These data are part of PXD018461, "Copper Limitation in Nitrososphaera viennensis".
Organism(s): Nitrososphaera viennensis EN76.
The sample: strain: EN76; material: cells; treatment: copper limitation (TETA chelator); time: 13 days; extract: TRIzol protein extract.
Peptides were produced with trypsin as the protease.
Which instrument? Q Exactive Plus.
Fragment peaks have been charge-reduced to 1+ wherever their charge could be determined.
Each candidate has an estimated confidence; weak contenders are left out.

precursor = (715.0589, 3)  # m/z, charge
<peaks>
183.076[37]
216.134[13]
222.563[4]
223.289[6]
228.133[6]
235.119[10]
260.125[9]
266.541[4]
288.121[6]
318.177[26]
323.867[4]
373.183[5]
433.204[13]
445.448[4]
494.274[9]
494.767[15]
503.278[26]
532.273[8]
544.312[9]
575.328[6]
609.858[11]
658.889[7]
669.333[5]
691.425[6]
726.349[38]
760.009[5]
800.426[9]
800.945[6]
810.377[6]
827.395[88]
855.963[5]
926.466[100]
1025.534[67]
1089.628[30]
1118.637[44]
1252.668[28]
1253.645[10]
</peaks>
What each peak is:
- b2-18, 183.08
- int(SK), 216.13
- int(LN), 228.13
- int(PH), 235.12
- a3, 260.13
- b3, 288.12
- y3, 318.18
- y4, 433.20
- b9-18^2+, 494.27
- b9-17^2+, 494.77
- b9^2+, 503.28
- y5, 532.27
- b5, 544.31
- int(PHLNI), 575.33
- b12^2+, 658.89
- y6, 669.33
- y7, 726.35
- y15^2+, 800.43
- y8-17, 810.38
- y8, 827.40
- y16-17^2+, 855.96
- y9, 926.47
- y10, 1025.53
- b10, 1118.64
- y12, 1252.67
ID: [Acetyl]-SASKKPHLNIVVTGHVDNGK
Match probability: 0.99
Mods: acetylation on the N-terminus; Calculated monoisotopic mass: 2142.1546 Da; Explained intensity: 86%; Source protein: Elongation factor 1-alpha (ef1a, A0A060HQ54); Order not fixed by the main ion series: S1-S3, P6-L8, N18-K20